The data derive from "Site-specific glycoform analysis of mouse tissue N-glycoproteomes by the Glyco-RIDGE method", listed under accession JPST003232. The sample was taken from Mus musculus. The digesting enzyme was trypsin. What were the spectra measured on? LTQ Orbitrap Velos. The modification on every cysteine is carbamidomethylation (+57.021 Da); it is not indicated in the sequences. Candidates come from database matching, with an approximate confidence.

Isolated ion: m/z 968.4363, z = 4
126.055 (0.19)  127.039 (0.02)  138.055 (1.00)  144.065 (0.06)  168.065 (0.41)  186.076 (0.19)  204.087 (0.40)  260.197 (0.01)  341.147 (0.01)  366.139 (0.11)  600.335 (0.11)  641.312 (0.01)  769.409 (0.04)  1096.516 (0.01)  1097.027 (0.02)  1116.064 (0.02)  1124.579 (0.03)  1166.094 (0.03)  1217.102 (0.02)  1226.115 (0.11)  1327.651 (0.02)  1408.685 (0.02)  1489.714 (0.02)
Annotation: 260.197 y2 | 600.335 y6 | 641.312 b5 | 769.409 b6 | 138.055 ox HexNAc fragment | 144.065 ox HexNAc fragment | 168.065 ox HexNAc-2H2O | 186.076 ox HexNAc-H2O | 204.087 ox HexNAc | 366.139 ox HexHexNAc | 1124.579 Y0(2+) | 1226.115 Y1(2+) | 1327.651 Y2(2+) | 1408.685 Y3(2+) | 1489.714 Y4(2+) | 341.147 internal PGAD
Plausible peptides:
1. SRYPHKPEIN[Glycan:HexNAc4Hex5]STTHPGADLK [90%]
Theoretical neutral mass: 3869.7212 Da
Backbone bonds with an ion: 4 of 19
From protein: Prothrombin (F2, P19221)
Order taken from the database: S1-H5, P7-H14, P15-D18, L19-K20